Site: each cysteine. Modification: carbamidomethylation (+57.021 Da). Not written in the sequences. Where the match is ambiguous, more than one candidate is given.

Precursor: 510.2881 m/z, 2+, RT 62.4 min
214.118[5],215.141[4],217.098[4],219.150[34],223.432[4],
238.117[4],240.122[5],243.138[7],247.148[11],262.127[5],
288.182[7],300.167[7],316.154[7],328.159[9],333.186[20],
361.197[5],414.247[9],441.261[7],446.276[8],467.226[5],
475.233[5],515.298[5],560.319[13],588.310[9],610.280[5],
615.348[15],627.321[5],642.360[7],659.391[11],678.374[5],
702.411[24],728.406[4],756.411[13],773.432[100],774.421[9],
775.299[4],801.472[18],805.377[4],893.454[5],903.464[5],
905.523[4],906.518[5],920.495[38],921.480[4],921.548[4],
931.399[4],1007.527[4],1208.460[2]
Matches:
1. VFNVNIWK, probability 0.99
PTMs: none
Formula: C50H74N12O11
Mass error: +1.6 ppm
Cleavages seen: 6 of 7
Fragment matches: 773.432 y6 | 920.495 y7 | 219.150 a2 | 333.186 y2 | 560.319 y4 | 756.411 y6-NH3 | 659.391 y5 | 247.148 b2 | 328.159 internal NVN | 446.276 y3 | 642.360 y5-NH3 | 475.233 internal FNVN | 214.118 internal NV | 903.464 y7-NH3

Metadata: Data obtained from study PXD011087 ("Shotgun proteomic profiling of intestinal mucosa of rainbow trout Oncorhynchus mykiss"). The sample material stems from Oncorhynchus mykiss. Sample details: material: posterior intestinal mucosa; treatment: Yersinia ruckeri biotype 1 (CSF007-82) bath exposure; time: 3 days post exposure; extract: FASP tryptic digest. For digestion, trypsin was used. Instrument | TripleTOF 5600.